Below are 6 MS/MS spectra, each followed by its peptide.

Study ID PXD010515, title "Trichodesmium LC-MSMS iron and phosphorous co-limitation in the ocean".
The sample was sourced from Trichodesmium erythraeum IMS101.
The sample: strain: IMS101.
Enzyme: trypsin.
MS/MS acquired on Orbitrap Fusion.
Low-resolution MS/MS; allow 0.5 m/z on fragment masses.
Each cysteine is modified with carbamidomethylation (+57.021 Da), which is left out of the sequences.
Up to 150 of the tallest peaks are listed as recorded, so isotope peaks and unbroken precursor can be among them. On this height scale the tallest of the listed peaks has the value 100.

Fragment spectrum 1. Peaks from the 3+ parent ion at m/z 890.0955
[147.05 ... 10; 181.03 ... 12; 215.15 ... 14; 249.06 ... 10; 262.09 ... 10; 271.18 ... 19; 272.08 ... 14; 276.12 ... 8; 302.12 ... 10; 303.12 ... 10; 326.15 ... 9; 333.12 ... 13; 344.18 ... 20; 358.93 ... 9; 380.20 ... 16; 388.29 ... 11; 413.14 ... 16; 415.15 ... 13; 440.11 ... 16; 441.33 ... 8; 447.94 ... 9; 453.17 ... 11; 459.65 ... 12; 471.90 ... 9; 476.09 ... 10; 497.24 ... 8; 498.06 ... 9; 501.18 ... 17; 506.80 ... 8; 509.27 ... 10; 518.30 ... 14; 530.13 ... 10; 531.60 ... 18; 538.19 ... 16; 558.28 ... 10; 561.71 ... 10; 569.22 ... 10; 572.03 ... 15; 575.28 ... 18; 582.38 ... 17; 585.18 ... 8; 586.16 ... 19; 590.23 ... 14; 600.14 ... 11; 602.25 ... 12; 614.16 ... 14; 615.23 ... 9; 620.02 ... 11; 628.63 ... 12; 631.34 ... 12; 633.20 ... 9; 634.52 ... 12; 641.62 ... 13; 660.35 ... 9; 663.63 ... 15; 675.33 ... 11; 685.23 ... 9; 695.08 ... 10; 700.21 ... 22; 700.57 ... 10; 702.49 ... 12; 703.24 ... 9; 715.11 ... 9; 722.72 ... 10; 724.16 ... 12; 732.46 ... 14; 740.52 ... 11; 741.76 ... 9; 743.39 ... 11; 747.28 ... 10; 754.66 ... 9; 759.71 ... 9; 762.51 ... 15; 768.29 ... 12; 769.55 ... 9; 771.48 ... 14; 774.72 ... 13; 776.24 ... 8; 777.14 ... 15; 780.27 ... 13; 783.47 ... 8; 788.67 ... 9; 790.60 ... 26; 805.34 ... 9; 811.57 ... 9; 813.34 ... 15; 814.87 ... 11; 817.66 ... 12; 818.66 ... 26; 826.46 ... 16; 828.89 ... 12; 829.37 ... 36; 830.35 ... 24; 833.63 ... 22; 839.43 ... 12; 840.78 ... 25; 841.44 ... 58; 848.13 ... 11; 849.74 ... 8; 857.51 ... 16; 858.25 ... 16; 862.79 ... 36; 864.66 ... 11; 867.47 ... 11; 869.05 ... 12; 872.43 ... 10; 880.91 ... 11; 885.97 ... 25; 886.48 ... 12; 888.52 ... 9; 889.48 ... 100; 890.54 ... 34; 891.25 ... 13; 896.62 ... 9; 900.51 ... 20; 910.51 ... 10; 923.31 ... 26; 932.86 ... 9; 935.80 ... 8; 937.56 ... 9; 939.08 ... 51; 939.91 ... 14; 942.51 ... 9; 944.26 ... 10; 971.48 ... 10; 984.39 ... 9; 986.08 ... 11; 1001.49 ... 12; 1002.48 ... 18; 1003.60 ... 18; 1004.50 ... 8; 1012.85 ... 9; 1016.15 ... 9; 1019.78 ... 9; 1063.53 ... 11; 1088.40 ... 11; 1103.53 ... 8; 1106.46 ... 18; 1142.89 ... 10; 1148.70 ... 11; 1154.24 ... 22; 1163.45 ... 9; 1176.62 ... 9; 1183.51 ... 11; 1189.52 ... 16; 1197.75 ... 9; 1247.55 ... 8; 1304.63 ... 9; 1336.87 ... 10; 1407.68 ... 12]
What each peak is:
829.37  y7
830.35  y7 isotope
344.18  b3
900.51  y8
1106.46  y21++
1189.52  y11
215.15  a2
518.30  y4
732.46  y6
1001.49  y9
740.52  b14++
147.05  y1
633.20  y5
326.15  b3-H2O
1304.63  y12
276.12  y2
Sequence: IETLSTDSSSLTEDSTTAPVDKNEK
Confidence in the match: 90%
Close rivals: -
Elemental formula: C109H182N28O49
Theoretical neutral mass: 2667.2610 Da
Backbone bonds with an ion: 12 of 24

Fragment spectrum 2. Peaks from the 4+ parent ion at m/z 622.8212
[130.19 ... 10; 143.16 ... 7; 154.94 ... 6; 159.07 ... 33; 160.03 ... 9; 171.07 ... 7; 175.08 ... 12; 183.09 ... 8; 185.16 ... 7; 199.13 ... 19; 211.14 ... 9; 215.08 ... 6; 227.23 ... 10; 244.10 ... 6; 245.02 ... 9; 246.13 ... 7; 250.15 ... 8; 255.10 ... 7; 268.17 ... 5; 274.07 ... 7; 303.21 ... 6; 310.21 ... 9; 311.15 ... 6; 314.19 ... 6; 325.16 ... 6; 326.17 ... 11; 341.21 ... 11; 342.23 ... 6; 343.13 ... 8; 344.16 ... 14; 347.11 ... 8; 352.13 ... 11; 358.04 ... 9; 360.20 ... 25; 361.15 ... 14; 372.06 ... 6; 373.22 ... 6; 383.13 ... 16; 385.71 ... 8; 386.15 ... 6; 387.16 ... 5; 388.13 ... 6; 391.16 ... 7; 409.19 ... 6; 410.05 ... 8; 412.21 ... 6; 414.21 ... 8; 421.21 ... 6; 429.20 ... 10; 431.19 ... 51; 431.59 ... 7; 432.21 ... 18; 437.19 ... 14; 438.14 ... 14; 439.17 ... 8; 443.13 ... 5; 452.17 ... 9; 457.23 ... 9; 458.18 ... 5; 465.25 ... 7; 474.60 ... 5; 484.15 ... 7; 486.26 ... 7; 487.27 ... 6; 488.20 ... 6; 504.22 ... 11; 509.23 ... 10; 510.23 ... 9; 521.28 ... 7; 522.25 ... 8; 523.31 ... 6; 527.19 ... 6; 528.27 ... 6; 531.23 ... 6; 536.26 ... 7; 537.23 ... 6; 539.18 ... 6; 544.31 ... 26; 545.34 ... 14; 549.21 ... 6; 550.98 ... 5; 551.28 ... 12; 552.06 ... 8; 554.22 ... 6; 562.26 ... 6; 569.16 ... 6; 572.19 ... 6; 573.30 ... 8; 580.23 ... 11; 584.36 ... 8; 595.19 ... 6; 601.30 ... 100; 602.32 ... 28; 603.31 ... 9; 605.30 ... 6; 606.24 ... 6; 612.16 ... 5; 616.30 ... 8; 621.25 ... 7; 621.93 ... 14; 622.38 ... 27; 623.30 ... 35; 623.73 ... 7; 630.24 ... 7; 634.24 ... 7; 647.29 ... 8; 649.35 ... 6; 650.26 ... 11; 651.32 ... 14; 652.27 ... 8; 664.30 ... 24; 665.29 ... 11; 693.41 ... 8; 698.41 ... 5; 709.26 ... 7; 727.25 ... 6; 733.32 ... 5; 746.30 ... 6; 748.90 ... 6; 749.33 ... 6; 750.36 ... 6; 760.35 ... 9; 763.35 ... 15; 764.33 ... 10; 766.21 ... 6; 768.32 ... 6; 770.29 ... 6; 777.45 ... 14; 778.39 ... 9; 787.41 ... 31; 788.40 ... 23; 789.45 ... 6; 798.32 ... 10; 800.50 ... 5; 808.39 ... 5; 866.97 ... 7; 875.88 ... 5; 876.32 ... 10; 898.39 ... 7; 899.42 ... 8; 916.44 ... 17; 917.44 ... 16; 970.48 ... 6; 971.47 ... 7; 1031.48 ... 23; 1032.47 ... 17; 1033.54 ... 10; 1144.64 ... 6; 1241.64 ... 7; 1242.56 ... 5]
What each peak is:
601.30  y6
431.19  y4
159.07  imm. W
787.41  y7
602.32  y6 isotope
544.31  y5
360.20  y3
664.30  b5
1031.48  y9
199.13  a2
916.44  y8
777.45  b6
175.08  y1
665.29  b5 isotope
504.22  b4
341.21  b3
227.23  b2
760.35  b6-NH3
647.29  b5-NH3
899.42  y8-NH3
414.21  y4-NH3
343.13  y3-NH3
486.26  b4-H2O
1241.64  y11
1144.64  y10
303.21  y2
1242.56  y11 isotope
Sequence: LINYCLVVGGTGPLDEWGIAGQR
Confidence in the match: 99%
Close rivals: -
Elemental formula: C111H174N30O33S
Theoretical neutral mass: 2487.2580 Da
Backbone bonds with an ion: 16 of 22

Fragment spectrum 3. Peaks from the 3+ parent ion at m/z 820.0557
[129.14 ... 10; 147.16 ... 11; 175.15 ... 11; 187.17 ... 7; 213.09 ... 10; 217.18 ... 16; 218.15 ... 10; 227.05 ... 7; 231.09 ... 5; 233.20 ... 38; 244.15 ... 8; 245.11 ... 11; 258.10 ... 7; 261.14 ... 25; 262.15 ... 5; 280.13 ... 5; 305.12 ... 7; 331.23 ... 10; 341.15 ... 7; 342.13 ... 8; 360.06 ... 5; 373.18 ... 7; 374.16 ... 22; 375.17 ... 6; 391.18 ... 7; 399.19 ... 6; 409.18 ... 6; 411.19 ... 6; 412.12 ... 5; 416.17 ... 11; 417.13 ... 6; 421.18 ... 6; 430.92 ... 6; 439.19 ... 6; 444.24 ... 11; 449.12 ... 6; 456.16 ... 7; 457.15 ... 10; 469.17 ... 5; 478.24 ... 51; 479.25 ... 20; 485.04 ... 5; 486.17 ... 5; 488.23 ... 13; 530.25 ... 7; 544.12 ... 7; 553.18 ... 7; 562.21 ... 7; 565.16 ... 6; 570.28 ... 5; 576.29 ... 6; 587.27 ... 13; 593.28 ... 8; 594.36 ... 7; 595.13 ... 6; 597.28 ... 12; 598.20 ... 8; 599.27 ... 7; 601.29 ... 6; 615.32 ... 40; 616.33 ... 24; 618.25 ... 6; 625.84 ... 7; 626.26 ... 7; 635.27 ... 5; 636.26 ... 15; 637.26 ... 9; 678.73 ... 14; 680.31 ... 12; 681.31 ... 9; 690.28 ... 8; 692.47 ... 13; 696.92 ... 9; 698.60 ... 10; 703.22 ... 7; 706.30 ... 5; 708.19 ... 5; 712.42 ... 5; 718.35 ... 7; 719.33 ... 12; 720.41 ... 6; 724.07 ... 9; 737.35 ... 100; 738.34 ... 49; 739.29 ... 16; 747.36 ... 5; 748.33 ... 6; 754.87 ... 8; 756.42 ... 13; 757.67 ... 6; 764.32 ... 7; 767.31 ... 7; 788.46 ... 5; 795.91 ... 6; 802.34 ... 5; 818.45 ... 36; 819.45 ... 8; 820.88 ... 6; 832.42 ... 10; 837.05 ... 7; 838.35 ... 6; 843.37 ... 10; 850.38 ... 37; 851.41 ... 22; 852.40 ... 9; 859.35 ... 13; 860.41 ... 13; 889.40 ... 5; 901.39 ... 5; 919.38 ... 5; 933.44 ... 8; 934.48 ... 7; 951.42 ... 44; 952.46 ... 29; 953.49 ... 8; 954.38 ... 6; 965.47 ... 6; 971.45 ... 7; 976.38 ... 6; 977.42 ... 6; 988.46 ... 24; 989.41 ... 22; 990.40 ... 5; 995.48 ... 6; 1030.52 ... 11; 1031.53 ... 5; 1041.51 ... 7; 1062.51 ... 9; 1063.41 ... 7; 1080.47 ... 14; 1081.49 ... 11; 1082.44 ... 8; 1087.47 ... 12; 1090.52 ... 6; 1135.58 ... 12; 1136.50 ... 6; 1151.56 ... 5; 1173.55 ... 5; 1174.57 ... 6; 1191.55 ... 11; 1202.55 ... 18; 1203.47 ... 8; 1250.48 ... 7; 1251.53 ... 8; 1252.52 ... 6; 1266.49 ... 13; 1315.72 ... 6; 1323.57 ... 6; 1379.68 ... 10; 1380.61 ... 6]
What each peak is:
737.35  y7
478.24  y4
738.34  y7 isotope
951.42  y9
615.32  b6
850.38  y8
952.46  y9 isotope
988.46  b9
851.41  y8 isotope
479.25  y4 isotope
1080.47  y10
859.35  b8
587.27  a6
680.31  y6
1135.58  b10
719.33  y7-H2O
597.28  b6-H2O
175.15  y1
1191.55  y11-NH3
1081.49  y10 isotope
832.42  y8-H2O
1062.51  y10-H2O
690.28  b12++
593.28  y5
971.45  b9-NH3
305.12  y2-NH3
1250.48  b11
1063.41  y10-H2O isotope
625.84  b11++
720.41  y7-H2O isotope
1323.57  y12
1136.50  b10 isotope
411.19  b4-H2O
421.18  y3
486.17  b5
469.17  b5-NH3
712.42  b7
Sequence: KAQTGEPFEFDQETLGSDGVFR
Confidence in the match: 99%
Close rivals: -
Elemental formula: C108H160N28O38
Theoretical neutral mass: 2457.1448 Da
Backbone bonds with an ion: 16 of 21

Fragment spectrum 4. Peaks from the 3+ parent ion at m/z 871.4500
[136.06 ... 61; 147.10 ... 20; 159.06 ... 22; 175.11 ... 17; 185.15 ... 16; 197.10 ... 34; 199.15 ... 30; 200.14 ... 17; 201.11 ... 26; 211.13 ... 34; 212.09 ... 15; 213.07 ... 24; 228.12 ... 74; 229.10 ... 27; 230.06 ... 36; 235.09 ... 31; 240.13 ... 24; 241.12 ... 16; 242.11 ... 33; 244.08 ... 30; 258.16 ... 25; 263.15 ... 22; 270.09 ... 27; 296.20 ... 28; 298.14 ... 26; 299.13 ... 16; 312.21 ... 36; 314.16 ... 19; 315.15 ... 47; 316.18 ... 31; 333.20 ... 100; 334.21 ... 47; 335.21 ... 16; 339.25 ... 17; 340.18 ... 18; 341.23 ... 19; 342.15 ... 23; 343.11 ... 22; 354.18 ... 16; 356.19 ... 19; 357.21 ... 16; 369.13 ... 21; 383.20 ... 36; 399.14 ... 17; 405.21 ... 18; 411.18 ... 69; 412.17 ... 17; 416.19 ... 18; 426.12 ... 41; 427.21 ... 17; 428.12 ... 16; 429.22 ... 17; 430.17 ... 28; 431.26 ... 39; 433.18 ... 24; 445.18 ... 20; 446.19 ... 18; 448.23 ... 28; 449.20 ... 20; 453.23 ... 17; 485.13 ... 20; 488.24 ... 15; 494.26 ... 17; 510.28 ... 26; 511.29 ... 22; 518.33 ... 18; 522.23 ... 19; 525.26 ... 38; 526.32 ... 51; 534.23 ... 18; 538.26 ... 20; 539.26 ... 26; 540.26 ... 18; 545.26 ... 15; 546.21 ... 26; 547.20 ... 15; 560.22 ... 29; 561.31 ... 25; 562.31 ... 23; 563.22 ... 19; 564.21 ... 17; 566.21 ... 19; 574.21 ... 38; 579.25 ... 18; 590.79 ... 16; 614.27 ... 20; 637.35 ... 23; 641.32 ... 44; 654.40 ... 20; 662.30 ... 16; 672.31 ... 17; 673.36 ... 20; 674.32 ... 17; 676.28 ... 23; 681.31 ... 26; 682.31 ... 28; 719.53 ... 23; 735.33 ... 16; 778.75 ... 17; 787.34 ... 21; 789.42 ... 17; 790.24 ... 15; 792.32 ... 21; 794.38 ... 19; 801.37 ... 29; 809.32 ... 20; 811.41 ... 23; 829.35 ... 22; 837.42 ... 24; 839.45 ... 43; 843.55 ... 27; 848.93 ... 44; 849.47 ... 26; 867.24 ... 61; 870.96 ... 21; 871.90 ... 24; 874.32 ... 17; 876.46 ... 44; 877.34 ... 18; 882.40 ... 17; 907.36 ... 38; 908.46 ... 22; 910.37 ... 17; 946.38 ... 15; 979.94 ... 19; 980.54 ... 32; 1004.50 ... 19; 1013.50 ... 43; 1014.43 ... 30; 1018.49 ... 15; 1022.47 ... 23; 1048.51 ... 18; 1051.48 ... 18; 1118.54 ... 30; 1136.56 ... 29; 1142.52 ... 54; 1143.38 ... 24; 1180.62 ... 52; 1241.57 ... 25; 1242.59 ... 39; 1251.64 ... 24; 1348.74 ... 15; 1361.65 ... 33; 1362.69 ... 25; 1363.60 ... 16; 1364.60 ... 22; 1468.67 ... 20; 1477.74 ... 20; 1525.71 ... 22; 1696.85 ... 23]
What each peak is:
333.20  y2
228.12  b2
136.06  imm. Y
1142.52  y9
315.15  y2-H2O
848.93  y15++
876.46  y7
1013.50  y8
525.26  b5-NH3
211.13  b2-NH3
1014.43  y8 isotope
801.37  b7-NH3
448.23  y3
430.17  y3-H2O
1241.57  y10
561.31  y4
1143.38  y9 isotope
637.35  b6-H2O
676.28  y5
159.06  imm. W
1468.67  y13
147.10  y1
485.13  b4
356.19  b3
877.34  y7 isotope
789.42  y6
Sequence: VQQEGIYVLNGGIVEHSLDIDWK
Confidence in the match: 99%
Close rivals: -
Elemental formula: C118H182N30O37
Theoretical neutral mass: 2611.3282 Da
Backbone bonds with an ion: 15 of 22

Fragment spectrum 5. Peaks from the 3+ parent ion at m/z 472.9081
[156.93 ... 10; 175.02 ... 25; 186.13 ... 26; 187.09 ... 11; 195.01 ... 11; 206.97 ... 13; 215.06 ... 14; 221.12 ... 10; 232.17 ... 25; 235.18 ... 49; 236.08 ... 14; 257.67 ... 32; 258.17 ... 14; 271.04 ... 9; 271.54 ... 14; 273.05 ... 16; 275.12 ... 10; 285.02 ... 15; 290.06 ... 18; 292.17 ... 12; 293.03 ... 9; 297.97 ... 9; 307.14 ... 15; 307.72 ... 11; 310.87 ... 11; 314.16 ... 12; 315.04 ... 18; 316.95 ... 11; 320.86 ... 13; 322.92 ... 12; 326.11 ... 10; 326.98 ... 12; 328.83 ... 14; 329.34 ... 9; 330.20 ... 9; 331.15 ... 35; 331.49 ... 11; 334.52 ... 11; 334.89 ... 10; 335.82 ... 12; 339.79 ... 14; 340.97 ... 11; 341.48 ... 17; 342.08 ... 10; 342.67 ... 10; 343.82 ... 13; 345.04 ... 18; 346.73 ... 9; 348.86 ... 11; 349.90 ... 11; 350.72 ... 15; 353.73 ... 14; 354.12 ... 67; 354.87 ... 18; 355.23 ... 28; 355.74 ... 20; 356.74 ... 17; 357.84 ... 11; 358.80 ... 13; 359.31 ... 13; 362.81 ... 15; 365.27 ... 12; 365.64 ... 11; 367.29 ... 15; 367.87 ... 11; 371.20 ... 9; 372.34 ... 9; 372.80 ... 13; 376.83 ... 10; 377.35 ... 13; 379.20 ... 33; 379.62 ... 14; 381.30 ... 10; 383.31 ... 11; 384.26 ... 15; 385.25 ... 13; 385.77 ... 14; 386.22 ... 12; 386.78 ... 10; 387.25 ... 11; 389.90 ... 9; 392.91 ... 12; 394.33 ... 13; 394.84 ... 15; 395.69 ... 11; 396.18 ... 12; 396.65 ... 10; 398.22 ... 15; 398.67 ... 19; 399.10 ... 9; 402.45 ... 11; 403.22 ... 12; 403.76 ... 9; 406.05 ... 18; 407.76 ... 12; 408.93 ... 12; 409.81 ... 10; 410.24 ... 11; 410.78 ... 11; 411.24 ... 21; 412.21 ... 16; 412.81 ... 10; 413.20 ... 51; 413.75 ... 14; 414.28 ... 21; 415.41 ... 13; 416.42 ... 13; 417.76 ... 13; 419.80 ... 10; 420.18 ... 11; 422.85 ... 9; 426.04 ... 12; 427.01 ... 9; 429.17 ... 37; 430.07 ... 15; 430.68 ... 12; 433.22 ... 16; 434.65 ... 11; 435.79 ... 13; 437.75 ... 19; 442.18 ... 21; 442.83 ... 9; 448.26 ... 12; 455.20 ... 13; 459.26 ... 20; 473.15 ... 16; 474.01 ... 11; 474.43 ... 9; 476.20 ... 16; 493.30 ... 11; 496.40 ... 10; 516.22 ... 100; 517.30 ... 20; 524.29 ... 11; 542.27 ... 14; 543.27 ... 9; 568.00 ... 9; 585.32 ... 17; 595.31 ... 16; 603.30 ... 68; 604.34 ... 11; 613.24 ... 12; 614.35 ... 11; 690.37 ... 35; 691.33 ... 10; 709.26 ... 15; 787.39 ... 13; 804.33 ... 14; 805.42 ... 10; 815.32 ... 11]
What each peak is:
516.22  y5
603.30  y6
354.12  b3-H2O
235.18  b2
429.17  b4
690.37  y7
331.15  y3
232.17  y2
175.02  y1
459.26  y4
517.30  y5 isotope
430.07  b4 isotope
542.27  b5
804.33  y8
604.34  y6 isotope
691.33  y7 isotope
Sequence: HPHGLANSSGQVGR
Confidence in the match: 99%
Close rivals: -
Elemental formula: C58H93N23O19
Theoretical neutral mass: 1415.7018 Da
Backbone bonds with an ion: 11 of 13

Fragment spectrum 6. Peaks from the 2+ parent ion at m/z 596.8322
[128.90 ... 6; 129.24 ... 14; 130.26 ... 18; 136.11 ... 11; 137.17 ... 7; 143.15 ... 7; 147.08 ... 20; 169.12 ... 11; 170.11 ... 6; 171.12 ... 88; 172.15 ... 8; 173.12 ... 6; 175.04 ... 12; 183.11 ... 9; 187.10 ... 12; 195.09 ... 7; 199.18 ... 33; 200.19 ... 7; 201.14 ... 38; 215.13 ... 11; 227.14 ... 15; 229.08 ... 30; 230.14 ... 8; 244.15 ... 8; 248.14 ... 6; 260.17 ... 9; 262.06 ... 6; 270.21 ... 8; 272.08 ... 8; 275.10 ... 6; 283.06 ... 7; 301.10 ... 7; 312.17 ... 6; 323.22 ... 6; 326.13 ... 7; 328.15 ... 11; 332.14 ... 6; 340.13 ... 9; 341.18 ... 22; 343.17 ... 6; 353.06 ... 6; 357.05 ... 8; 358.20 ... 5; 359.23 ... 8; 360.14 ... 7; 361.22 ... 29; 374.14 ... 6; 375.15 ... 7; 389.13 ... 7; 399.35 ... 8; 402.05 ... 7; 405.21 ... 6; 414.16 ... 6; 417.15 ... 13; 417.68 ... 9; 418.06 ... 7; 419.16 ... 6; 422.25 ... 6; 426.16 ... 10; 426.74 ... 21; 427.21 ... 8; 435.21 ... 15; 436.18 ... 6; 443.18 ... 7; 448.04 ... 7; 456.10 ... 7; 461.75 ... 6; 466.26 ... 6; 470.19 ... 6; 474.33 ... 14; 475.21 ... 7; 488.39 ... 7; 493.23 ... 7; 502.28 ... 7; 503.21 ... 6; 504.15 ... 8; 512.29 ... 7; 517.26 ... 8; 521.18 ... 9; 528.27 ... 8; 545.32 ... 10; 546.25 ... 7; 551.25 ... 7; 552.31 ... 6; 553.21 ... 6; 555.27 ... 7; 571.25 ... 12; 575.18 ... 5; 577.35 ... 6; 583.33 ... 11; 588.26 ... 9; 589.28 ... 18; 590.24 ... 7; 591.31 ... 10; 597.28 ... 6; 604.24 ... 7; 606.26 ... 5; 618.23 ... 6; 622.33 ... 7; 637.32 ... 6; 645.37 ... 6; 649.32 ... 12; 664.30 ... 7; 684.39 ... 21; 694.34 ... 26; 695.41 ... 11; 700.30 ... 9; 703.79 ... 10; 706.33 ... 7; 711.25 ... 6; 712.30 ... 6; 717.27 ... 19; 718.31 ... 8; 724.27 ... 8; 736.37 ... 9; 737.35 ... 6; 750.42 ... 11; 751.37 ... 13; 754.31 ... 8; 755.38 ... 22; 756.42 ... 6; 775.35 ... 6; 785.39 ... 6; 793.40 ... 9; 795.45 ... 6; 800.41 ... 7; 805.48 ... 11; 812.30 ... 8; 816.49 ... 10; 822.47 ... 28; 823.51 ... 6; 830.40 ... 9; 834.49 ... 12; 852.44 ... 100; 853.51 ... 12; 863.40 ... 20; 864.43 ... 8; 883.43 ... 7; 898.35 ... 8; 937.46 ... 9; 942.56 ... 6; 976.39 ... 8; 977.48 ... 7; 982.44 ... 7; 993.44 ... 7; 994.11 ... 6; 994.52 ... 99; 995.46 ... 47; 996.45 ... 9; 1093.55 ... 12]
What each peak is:
994.52  y9
171.12  a2
995.46  y9 isotope
199.18  b2
361.22  y3
822.47  y7
694.34  y6
147.08  y1
474.33  y4
1093.55  y10
695.41  y6 isotope
805.48  y7-NH3
136.11  imm. Y
260.17  y2
937.46  y8
637.32  y5
823.51  y7 isotope
Sequence: VVGDQGYLTIK
Confidence in the match: 99%
Close rivals: -
Elemental formula: C54H89N13O17
Theoretical neutral mass: 1191.6499 Da
Backbone bonds with an ion: 10 of 10